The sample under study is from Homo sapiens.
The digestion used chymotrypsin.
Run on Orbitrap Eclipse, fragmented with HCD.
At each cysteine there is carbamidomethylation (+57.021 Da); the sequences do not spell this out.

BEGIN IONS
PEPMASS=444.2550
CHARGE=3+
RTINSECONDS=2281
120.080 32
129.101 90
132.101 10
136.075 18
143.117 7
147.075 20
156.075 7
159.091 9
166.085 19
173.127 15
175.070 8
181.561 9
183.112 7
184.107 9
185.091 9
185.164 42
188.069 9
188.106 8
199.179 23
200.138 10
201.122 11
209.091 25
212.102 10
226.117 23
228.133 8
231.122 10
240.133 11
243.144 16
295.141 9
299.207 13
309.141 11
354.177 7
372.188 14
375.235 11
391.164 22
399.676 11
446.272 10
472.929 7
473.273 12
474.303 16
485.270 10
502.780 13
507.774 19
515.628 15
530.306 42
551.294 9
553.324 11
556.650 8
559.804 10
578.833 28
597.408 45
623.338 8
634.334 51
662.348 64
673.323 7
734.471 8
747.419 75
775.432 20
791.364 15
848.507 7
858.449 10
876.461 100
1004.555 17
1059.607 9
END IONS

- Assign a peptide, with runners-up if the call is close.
  VINKEICVRTV (confident)

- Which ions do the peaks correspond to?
  185.164 = a_2+ | 201.122 = y_2-H2O+ | 299.207 = a_3+ | 354.177 = int(NKE-H2O) | 372.188 = int(NKE) | 375.235 = y_3+ | 474.303 = y_4+ | 485.270 = int(INKE) | 502.780 = y_8++ | 551.294 = y_9-NH3++ | 559.804 = y_9++ | 634.334 = y_5+ | 747.419 = y_6+ | 858.449 = y_7-H2O+ | 876.461 = y_7+ | 1004.555 = y_8+

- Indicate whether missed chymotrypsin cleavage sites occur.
  Missed cleavages: none.